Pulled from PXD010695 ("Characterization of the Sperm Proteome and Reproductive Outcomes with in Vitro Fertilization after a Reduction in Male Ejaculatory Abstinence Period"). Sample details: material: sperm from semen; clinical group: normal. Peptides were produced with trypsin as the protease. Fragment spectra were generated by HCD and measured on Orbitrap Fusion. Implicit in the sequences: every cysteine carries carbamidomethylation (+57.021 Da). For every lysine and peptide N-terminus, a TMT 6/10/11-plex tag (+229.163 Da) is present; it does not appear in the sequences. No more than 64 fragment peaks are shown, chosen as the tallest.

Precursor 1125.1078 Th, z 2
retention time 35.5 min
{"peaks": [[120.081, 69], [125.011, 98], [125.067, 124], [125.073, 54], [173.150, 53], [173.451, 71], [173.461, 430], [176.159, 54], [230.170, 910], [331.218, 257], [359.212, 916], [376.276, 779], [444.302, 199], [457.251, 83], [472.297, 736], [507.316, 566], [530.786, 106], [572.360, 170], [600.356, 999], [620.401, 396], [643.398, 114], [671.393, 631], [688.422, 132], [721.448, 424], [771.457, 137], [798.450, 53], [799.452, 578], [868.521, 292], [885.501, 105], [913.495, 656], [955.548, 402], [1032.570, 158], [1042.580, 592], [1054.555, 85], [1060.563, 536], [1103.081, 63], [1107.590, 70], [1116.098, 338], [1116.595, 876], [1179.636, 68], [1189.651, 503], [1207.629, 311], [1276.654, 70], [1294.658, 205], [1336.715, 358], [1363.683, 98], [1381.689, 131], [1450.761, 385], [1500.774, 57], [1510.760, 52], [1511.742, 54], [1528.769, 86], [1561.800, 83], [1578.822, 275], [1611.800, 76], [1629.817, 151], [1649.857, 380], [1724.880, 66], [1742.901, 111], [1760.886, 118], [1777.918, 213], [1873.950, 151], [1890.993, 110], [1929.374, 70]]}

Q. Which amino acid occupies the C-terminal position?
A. K = lysine.

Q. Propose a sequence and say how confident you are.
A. EIQAQNFFSSFTLMK [0.99]

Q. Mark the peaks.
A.
  376.28 y1
  507.32 y2
  620.40 y3
  721.45 y4
  868.52 y5
  955.55 y6
  1042.58 y7
  1189.65 y8
  1336.72 y9
  1450.76 y10
  1578.82 y11
  1649.86 y12
  1777.92 y13
  1890.99 y14
  359.21 b1
  472.30 b2
  600.36 b3
  671.39 b4
  799.45 b5
  913.50 b6
  1060.56 b7
  1207.63 b8
  1294.66 b9
  1381.69 b10
  1528.77 b11
  1629.82 b12
  1742.90 b13
  1873.95 b14
  1561.80 y11-NH3
  1760.89 y13-NH3
  1276.65 b9-H2O
  1363.68 b10-H2O
  1510.76 b11-H2O
  1511.74 b11-NH3
  1611.80 b12-H2O
  1724.88 b13-H2O
  331.22 a1
  444.30 a2
  572.36 a3
  643.40 a4
  771.46 a5
  885.50 a6
  1032.57 a7
  1179.64 a8
  1500.77 a11
  1116.10 p-H2O^2
  1116.60 p-NH3^2
  120.08 F immonium
  230.17 intact tag

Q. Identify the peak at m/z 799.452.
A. The peak at m/z 799.452 is the ion b5, which here means the first 5 residues (EIQAQ), charge 1+.

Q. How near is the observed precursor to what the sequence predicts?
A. Referenced to the computed m/z of 1125.1057, the error is +1.9 ppm.

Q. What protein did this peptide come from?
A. N-acetyl-D-glucosamine kinase (NAGK, Q9UJ70), residues 292 to 306.